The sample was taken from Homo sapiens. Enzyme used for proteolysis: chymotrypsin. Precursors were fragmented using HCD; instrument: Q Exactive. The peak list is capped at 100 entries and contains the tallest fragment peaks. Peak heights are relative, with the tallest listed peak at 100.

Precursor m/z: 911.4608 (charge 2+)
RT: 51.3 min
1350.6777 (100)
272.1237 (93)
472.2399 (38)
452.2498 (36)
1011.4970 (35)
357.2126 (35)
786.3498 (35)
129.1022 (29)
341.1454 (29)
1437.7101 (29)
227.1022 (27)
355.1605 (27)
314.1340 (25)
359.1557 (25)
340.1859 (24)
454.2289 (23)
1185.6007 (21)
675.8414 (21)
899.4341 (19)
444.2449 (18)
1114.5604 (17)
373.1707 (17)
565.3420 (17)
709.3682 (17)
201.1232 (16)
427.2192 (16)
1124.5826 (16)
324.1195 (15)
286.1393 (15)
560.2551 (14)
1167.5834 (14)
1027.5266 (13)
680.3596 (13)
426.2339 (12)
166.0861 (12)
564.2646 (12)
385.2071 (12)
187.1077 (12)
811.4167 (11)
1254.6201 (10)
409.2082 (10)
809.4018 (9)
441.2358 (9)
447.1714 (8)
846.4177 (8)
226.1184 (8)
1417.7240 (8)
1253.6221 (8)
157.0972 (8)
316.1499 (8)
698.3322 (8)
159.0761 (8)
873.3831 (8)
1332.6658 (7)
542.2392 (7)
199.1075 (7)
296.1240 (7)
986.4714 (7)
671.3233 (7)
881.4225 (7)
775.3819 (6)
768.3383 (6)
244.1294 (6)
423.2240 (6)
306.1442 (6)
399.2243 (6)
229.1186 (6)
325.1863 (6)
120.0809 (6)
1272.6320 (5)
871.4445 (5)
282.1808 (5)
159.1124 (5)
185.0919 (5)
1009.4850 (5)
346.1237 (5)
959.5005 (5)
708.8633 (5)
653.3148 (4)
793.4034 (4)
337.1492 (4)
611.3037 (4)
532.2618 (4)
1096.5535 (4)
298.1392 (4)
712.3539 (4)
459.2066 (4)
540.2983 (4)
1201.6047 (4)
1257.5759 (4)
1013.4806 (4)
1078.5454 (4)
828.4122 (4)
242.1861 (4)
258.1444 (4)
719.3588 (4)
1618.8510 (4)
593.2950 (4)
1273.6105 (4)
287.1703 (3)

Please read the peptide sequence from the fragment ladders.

The 2+ precursor at m/z 911.4608 corresponds to a neutral mass of 1820.907 Da.

y ions, from the C-terminus, starting at water plus a proton (19.018):
y1 166.0861: +147.0683 = F
y? 452.2498: +286.1637 = an unread stretch
y? 680.3596: +228.1098 = a gap that may be D + L/I, or E + V, or M + P (this step gives no order)
y? 809.4018: +129.0422 = E
y? 1011.4970: +202.0952 = a gap that may be A + M, or T + T (this step gives no order)
y? 1124.5826: +113.0856 = L/I
y? 1253.6221: +129.0395 = E
y? 1350.6777: +97.0556 = P
y? 1437.7101: +87.0324 = S
Intact peptide (MH+) less the final y ion: 384.20 = an unread stretch

b ions read from the N-terminal end; the starting point is a proton (1.007):
b? 157.0972: +156.0899 = a gap that may be R, or G + V (this step gives no order)
b? 272.1237: +115.0265 = D
b? 385.2071: +113.0834 = L/I
b? 472.2399: +87.0328 = S
b? 698.3322: +226.0923 = a gap that may be E + P (this step gives no order)
b? 811.4167: +113.0845 = L/I
b? 1257.5759: +446.1592 = an unread stretch

Between the cleavages of b 1257.5759 and y 680.3596, by the precursor mass: 115.01 = D
Between the cleavages of b 1257.5759 and y 452.2498, by the precursor mass: 113.10 = L/I

That gives [156.0899]DLSPEL[202.0952]EDL[286.1637]F; these steps do not settle the rest. L stands for leucine or isoleucine, which have the same mass.

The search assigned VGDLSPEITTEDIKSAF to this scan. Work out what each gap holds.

156.0899 = VG (calculated 156.090)
202.0952 = TT (calculated 202.095)
286.1637 = KSA (calculated 286.164)
Peptide mass: 1820.904 Da (calculated).

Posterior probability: 99%
Annotation:
* 120.0809 = F immonium
* 129.1022 = a2
* 157.0972 = b2
* 159.0761 = internal SA
* 166.0861 = y1
* 185.0919 = internal SP
* 199.1075 = internal PE-CO
* 201.1232 = internal LS
* 227.1022 = internal PE
* 229.1186 = internal DL
* 242.1861 = internal IK
* 244.1294 = a3
* 272.1237 = b3
* 286.1393 = internal GDL
* 287.1703 = internal KSA
* 296.1240 = internal SPE-H2O
* 298.1392 = internal DLS-H2O
* 306.1442 = y3-H2O
* 314.1340 = internal SPE
* 316.1499 = internal DLS
* 340.1859 = internal PEI
* 346.1237 = internal TED
* 357.2126 = a4
* 373.1707 = internal GDLS
* 385.2071 = b4
* 427.2192 = internal LSPE
* 441.2358 = internal PEIT
* 444.2449 = a5
* 447.1714 = internal TTED
* 452.2498 = y4
* 454.2289 = b5-H2O
* 459.2066 = internal TEDI
* 472.2399 = b5
* 671.3233 = internal PEITTE
* 675.8414 = y12++
* 680.3596 = y6
* 698.3322 = b7
* 719.3588 = y13++
* 793.4034 = b15++
* 809.4018 = y7
* 811.4167 = b8
* 1011.4970 = y9
* 1124.5826 = y10
* 1253.6221 = y11
* 1254.6201 = y11 iso1
* 1257.5759 = b12
* 1332.6658 = y12-H2O
* 1350.6777 = y12
* 1437.7101 = y13